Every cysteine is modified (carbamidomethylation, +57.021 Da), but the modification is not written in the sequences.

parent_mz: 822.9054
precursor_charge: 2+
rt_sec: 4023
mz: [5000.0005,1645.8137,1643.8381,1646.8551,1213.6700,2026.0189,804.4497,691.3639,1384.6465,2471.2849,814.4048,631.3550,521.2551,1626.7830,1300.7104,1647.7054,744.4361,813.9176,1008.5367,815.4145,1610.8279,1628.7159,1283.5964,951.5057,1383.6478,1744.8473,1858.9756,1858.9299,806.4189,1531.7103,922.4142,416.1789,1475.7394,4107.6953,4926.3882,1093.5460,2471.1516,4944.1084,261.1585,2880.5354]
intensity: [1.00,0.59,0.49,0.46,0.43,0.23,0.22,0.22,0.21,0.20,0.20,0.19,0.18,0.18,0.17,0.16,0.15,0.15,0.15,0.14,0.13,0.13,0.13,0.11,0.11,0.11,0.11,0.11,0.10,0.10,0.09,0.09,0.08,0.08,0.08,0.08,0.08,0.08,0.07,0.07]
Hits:
* IFTDCGFLAVSSEAK (0.99)
Mods: only the fixed ones; Elemental formula: C73H113N17O24S; Theoretical neutral mass: 1643.7865 Da; Error: +5.9 ppm; Explained intensity: 18%; Backbone bonds with an ion: 8 of 14; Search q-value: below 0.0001
Assignments: b2 at 261.1585; y5 at 521.2551; y7 at 691.3639; y8 at 804.4497; y9 at 951.5057; y10 at 1008.5367; y12 at 1283.5964; y13 at 1384.6465; y14 at 1531.7103

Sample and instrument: Species sampled: Adineta vaga. The peptides result from digestion with trypsin. The instrument in this experiment was timsTOF Pro.